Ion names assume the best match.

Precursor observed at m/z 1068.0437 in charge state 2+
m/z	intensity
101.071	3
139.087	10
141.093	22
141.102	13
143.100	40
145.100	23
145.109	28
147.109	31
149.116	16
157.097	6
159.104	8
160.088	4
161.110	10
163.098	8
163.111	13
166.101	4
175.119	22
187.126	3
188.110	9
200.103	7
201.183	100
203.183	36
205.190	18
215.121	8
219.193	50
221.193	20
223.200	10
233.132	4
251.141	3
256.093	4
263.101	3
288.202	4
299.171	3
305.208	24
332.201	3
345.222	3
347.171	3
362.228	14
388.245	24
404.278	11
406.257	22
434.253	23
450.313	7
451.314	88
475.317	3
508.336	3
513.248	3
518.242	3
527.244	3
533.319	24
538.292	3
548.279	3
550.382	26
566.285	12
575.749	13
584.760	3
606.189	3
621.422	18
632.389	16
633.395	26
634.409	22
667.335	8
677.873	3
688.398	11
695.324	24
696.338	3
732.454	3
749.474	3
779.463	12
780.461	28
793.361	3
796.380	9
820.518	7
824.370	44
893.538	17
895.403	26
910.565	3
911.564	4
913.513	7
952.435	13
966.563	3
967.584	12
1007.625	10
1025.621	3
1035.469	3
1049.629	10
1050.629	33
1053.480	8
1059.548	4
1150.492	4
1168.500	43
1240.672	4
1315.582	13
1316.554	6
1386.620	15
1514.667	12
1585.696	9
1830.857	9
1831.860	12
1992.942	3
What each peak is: y1 451.314, y2 550.382, y3 621.422, y4 749.474, y5 820.518, y6 967.584, y9 1240.672, b1 406.257, b2 566.285, b3 695.324, b4 824.370, b5 895.403, b6 952.435, b7 1053.480, b8 1168.500, b9 1315.582, b10 1386.620, b11 1514.667, b12 1585.696, y4-NH3 732.454, b2-H2O 548.279, b7-H2O 1035.469, b8-H2O 1150.492, a2 538.292, a3 667.335, a4 796.380, precursor-NH3++ 1059.548, internal QAV 299.171, internal FAQ 347.171, Q immonium 101.071, cleaved tag 305.208
Proposed peptide: (+304.21)-TC(+57.02)EEAGTDFAQAVK(+304.21) [almost certain]
PTMs: an iTRAQ 8-plex tag on the N-terminus, carbamidomethylation on C2 and an iTRAQ 8-plex tag on K14
Theoretical neutral mass: 2134.0826 Da
Mass error: -4.6 ppm
Share of listed intensity explained: 34%
Backbone bonds with an ion: 13 of 13
Taxon: Microcystis aeruginosa
Measured neutral mass: 2134.073 Da
Residues the ladder does not order: none

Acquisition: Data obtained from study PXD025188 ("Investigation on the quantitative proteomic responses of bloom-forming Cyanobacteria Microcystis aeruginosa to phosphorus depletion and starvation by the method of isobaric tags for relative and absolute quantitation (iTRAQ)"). Origin (species): Microcystis aeruginosa. Sample details: strain: FACHB-905; material: cells; medium: BG-11 with varied phosphorus; time: 7 days; mixed conditions: phosphorus 5.4 mg/L (2 replicates), 0.054 mg/L (3 replicates), 0 mg/L (3 replicates); fraction: SCX fraction 5. Enzyme: trypsin. The instrument was Q Exactive HF, and the fragmentation method was HCD.